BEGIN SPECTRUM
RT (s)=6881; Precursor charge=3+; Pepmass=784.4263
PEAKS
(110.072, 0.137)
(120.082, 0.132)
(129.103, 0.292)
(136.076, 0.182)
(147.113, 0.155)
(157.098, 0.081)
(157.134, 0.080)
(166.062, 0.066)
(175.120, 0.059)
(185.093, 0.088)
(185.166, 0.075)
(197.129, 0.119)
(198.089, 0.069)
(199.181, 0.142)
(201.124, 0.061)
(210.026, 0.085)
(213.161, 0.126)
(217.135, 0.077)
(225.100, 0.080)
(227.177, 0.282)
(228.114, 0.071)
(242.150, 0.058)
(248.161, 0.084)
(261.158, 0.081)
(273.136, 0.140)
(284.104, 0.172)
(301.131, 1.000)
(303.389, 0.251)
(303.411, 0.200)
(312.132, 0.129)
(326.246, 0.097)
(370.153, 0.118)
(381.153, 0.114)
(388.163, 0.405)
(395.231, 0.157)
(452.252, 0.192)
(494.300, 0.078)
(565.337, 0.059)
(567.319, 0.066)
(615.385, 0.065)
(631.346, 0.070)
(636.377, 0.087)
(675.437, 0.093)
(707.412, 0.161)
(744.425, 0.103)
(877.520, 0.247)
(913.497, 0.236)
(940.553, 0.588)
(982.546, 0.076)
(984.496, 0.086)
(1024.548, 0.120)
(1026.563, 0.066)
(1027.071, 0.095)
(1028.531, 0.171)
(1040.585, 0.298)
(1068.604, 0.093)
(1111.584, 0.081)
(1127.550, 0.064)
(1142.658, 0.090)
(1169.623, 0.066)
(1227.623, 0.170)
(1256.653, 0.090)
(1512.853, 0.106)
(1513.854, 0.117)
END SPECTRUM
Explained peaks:
y_1 147.113
y_2 261.158
y_5 631.346
y_6 744.425
y_8 940.553
y_9 1068.604
y_13 1512.853
y_17²⁺ 982.546
b_2 301.131
b_3 388.163
y_1-H2O 129.103
b_3-H2O 370.153
a_2 273.136
internal PPEK 452.252
internal PVLEQ 567.319
imm(H) 110.072
imm(F) 120.082
imm(Y) 136.076
y_13 M+1 1513.854
Proposed peptide: YHSPPEKPFSLQPVLEQINK (prob. 90%)
Modifications: none
Elemental formula: C109H167N27O31
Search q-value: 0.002
Taxon: Drosophila melanogaster
Precursor neutral mass: 2350.257 Da

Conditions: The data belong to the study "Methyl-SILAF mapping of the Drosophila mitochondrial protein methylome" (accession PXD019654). Sample source (organism): Drosophila melanogaster. Digestion was done with trypsin. The method of fragmentation was HCD.